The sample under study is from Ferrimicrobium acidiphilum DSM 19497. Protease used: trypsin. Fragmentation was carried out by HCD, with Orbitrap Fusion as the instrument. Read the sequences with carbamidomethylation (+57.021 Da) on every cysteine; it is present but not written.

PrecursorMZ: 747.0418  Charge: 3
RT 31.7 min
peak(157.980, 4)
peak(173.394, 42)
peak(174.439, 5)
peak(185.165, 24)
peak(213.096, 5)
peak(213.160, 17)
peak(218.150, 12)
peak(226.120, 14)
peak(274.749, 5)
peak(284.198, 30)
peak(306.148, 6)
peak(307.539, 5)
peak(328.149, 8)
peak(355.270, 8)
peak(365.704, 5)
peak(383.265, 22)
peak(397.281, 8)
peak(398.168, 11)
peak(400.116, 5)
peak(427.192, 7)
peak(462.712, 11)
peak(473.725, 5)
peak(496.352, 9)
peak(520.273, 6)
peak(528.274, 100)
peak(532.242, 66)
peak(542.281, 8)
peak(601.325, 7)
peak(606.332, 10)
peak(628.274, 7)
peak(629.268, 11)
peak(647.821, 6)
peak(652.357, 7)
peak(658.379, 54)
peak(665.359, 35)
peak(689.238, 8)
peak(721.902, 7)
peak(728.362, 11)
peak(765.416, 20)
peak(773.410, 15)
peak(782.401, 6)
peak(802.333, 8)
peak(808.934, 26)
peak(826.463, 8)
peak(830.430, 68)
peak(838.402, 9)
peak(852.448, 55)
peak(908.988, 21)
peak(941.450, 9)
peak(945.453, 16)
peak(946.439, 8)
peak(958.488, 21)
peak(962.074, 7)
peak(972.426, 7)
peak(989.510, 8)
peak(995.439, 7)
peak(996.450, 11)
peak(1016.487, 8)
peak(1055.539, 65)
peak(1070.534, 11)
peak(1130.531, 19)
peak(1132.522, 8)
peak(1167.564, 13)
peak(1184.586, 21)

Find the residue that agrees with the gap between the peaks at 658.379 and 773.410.
Between the peaks lies a gap of 115.031, matching aspartate (D), for which the residue mass is 115.027.

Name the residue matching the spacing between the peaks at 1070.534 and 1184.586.
Here the gap is 114.052, a match for asparagine (N) with its residue mass of 114.043.

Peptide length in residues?
Length: 21 residues.

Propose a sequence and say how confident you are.
VLAVINTDEDNPQGDPTLEAK
Match probability: 99%
Other contenders: nothing close

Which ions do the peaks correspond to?
218.150 -> y2 | 658.379 -> y6 | 773.410 -> y7 | 830.430 -> y8 | 958.488 -> y9 | 1055.539 -> y10 | 528.274 -> y10^2 | 213.160 -> b2 | 284.198 -> b3 | 383.265 -> b4 | 496.352 -> b5 | 826.463 -> b8 | 1070.534 -> b10 | 1184.586 -> b11 | 941.450 -> y9-17 | 1167.564 -> b11-17 | 185.165 -> a2 | 355.270 -> a4 | 226.120 -> int PQ | 397.281 -> int LAVI | 398.168 -> int PQGD

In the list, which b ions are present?
b2, b3, b4, b5, b8, b10 and b11.